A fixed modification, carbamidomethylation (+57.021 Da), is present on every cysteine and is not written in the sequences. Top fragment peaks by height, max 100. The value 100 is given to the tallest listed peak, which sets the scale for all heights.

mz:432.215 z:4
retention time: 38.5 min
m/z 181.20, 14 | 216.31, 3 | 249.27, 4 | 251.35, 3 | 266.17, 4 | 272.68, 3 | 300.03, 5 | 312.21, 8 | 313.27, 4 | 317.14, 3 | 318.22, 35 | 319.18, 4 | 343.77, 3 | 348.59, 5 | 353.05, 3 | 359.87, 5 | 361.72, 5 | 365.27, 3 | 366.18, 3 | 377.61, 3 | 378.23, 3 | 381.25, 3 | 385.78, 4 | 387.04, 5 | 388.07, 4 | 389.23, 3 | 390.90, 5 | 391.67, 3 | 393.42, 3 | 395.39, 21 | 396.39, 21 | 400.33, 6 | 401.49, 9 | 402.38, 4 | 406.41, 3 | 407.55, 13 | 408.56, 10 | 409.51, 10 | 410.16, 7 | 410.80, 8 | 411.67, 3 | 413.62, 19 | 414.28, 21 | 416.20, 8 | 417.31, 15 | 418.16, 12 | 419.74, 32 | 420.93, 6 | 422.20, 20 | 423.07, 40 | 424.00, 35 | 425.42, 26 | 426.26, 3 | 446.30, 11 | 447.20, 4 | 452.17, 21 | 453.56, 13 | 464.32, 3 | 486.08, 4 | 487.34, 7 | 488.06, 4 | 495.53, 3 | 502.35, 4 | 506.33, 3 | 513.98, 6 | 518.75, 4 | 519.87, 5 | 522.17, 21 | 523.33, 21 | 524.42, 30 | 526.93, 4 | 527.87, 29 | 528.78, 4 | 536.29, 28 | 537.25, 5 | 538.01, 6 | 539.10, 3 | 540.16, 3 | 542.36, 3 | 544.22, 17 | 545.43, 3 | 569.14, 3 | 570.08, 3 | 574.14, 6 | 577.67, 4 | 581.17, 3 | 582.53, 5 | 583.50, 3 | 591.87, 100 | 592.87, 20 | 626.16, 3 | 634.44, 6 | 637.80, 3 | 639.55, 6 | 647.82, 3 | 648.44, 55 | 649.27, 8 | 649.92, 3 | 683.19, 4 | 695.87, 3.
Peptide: HQADACHAYQIIHR(+6), probability 99%
Modifications: a heavy SILAC label on R14
Formula: C67[13C]6H110N26O21S
Matched intensity: 34%
Bond coverage: 11 of 13
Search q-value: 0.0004
From protein: Legumain (Lgmn, O89017)
Protein's organism: Mus musculus
Order not shown by the fragments: H1-Q2, A3-D4
Peak assignments: 591.87 = b10(2+), 648.44 = b11(2+), 318.22 = y2, 527.87 = b9(2+), 523.33 = b5, 452.17 = b4, 414.28 = y3-NH3, 522.17 = y8(2+), 181.20 = y1, 446.30 = b8(2+), 410.80 = b7(2+), 683.19 = b6, 266.17 = b2

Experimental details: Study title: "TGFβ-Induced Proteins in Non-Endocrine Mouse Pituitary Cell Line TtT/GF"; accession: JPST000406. This one is from Mus musculus. Experimental condition: strain: TtT/GF; material: cultured cells; silac mix: vehicle (light) and SB431542 TGFβ receptor I inhibitor (heavy); fraction: fraction 16. The proteins had been digested by trypsin. Which instrument? LTQ Orbitrap. Fragment m/z values are accurate only to about 0.5.